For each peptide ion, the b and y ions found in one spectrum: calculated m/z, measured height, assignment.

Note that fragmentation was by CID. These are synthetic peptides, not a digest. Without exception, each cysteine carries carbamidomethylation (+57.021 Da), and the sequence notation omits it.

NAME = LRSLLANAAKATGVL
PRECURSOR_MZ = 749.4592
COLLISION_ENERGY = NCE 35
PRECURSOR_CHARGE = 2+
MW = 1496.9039
Mass|int|Ion
270.192|30|b2
330.208|10|y7++
357.224|40|b3
389.239|20|y4
455.777|20|b9++
458.267|40|y10++
460.277|40|y5
470.309|100|b4
519.825|50|b10++
555.343|410|b11++
571.351|30|y12++
583.393|390|b5
588.372|150|y6
605.867|190|b12++
614.867|10|y13++
634.378|120|b13++
654.430|320|b6
659.409|80|y7
683.912|639|b14++
692.917|180|y14++
730.446|50|y8
768.473|300|b7
839.510|390|b8
844.489|40|y9
910.547|999|b9
915.526|60|y10
1028.610|30|y11
1038.642|569|b10
1109.679|200|b11
1210.727|20|b12
1228.726|40|y13
1267.748|10|b13
$$$$

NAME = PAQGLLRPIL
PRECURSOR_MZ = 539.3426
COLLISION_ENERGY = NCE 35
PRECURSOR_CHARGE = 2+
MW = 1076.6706
Mass|int|Ion
169.097|100|b2
245.186|20|y2
297.156|450|b3
342.239|370|y3
354.177|80|b4
368.727|110|b7++
417.253|170|b8++
455.298|260|y8++
467.261|330|b5
473.795|999|b9++
490.816|40|y9++
498.340|559|y4
580.345|140|b6
611.424|759|y5
724.508|160|y6
736.446|729|b7
781.529|929|y7
833.499|10|b8
909.588|559|y8
946.583|40|b9
980.625|140|y9
$$$$

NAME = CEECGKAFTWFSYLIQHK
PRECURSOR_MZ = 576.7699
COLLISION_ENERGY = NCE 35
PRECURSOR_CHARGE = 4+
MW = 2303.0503
Mass|int|Ion
213.471|21|y5+++
263.161|63|y4++
267.825|11|y6+++
284.172|116|y2
290.081|200|b2
319.703|179|y5++
345.859|53|y8+++
382.639|32|b6++
401.235|294|y6++
407.885|11|y9+++
412.230|231|y3
418.157|95|b7++
419.123|179|b3
441.568|74|y10+++
444.751|547|y7++
490.591|74|y11+++
491.691|74|b8++
514.270|21|y12+++
518.285|379|y8++
525.314|999|y4
542.215|189|b9++
556.968|210|y13+++
611.324|231|y9++
629.319|620|y15+++
635.255|231|b10++
636.175|273|b5
638.398|925|y5
661.848|431|y10++
672.333|831|y16+++
708.789|126|b11++
715.347|326|y17+++
719.989|53|b17+++
735.382|389|y11++
752.305|179|b12++
764.270|158|b6
770.901|358|y12++
801.462|463|y6
833.837|105|b13++
835.307|116|b7
863.459|63|y14++
888.494|568|y7
890.379|168|b14++
943.475|32|y15++
946.921|21|b15++
982.376|63|b8
1035.562|105|y8
1083.423|84|b9
1269.503|21|b10
$$$$

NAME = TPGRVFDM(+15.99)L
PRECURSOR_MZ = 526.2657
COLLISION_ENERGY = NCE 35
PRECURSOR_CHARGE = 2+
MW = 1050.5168
Mass|int|Ion
199.108|45|b2
279.137|242|y2
329.687|30|b6++
387.201|91|b7++
394.164|212|y3
412.230|121|b4
427.215|30|y7++
460.718|999|b8++
475.742|984|y8++
511.299|227|b5
541.233|91|y4
640.301|61|y5
658.367|394|b6
773.394|469|b7
853.424|242|y7
920.429|106|b8
950.476|30|y8
$$$$

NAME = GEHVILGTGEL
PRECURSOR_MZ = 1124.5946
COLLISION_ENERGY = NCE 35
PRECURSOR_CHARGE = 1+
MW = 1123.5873
Mass|int|Ion
324.130|30|b3
423.199|250|b4
476.235|20|y5
536.283|490|b5
589.319|50|y6
649.367|769|b6
702.403|160|y7
706.388|260|b7
801.472|30|y8
807.436|599|b8
864.457|230|b9
938.531|200|y9
993.500|999|b10
$$$$

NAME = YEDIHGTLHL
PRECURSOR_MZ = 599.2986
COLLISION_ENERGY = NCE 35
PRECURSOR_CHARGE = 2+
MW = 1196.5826
Mass|int|Ion
269.161|110|y2
293.113|130|b2
329.645|10|b5++
339.190|60|y6++
358.156|20|b6++
382.245|40|y3
395.732|80|y7++
408.140|380|b3
453.246|340|y8++
483.293|70|y4
517.767|90|y9++
521.224|70|b4
533.751|999|b9++
540.314|490|y5
658.283|280|b5
677.373|569|y6
715.305|50|b6
790.457|150|y7
816.352|50|b7
905.484|260|y8
929.436|170|b8
1034.526|20|y9
1066.495|20|b9
$$$$

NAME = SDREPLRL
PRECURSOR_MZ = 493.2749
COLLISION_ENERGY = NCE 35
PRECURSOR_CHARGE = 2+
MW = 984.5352
Mass|int|Ion
203.066|20|b2
288.203|20|y2
349.677|10|b6++
359.167|80|b3
392.245|999|y6++
401.287|10|y3
427.728|200|b7++
449.759|20|y7++
488.210|30|b4
498.340|190|y4
585.263|10|b5
627.382|100|y5
698.347|100|b6
$$$$

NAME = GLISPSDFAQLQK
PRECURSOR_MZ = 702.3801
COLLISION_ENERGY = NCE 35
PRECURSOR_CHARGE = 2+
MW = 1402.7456
Mass|int|Ion
275.171|30|y2
284.197|90|b3
371.229|250|b4
388.255|70|y3
468.282|20|b5
516.314|80|y4
517.269|250|y9++
555.314|20|b6
560.785|440|y10++
587.351|60|y5
617.327|300|y11++
670.341|40|b7
673.869|20|y12++
734.420|60|y6
817.409|40|b8
849.446|40|y7
888.446|60|b9
936.479|70|y8
1016.505|100|b10
1033.531|999|y9
1120.563|599|y10
1129.589|80|b11
1233.647|30|y11
1257.647|130|b12
$$$$

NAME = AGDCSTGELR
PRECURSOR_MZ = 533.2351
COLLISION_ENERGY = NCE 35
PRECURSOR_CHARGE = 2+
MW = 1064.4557
Mass|int|Ion
175.119|171|y1
244.093|207|b3
288.203|390|y2
331.677|61|y6++
404.123|244|b4
411.692|280|y7++
417.246|183|y3
469.206|585|y8++
474.267|999|y4
491.155|244|b5
497.717|329|y9++
575.315|609|y5
592.203|329|b6
649.225|37|b7
662.347|755|y6
778.267|183|b8
822.377|390|y7
891.351|219|b9
937.404|158|y8
994.426|24|y9
$$$$

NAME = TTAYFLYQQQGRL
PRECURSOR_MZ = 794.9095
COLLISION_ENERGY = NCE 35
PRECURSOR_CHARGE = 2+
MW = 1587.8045
Mass|int|Ion
288.203|20|y2
345.224|100|y3
437.203|30|b4
473.283|110|y4
584.271|70|b5
601.342|230|y5
658.343|70|y10++
693.862|120|y11++
697.356|100|b6
729.400|999|y6
744.386|50|y12++
860.419|70|b7
892.464|230|y7
988.477|110|b8
1005.548|130|y8
1116.536|80|b9
1152.616|90|y9
1244.595|100|b10
1301.616|30|b11
1315.679|20|y10
$$$$

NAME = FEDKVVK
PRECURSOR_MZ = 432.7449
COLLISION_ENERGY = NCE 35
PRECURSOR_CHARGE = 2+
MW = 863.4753
Mass|int|Ion
147.113|140|y1
246.181|80|y2
260.624|20|b4++
277.118|340|b2
294.689|20|y5++
345.250|110|y3
359.692|70|b6++
392.145|140|b3
473.345|160|y4
520.240|70|b4
588.372|999|y5
619.309|160|b5
717.414|210|y6
718.377|539|b6
$$$$

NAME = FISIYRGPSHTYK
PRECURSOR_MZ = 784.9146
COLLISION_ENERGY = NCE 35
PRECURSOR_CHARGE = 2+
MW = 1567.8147
Mass|int|Ion
261.160|75|b2
310.176|170|y2
348.192|94|b3
366.687|38|y6++
395.198|19|y7++
411.224|189|y3
461.276|38|b4
473.249|19|y8++
511.277|57|b9++
548.283|113|y4
554.780|75|y9++
579.806|245|b10++
611.322|189|y10++
624.339|38|b5
630.330|659|b11++
635.315|75|y5
654.838|754|y11++
711.380|113|y12++
711.862|999|b12++
732.367|226|y6
789.389|75|y7
837.462|132|b7
934.515|57|b8
945.490|170|y8
1021.547|245|b9
1108.553|320|y9
1158.605|471|b10
1221.637|38|y10
1259.653|377|b11
1308.670|339|y11
1422.716|75|b12
$$$$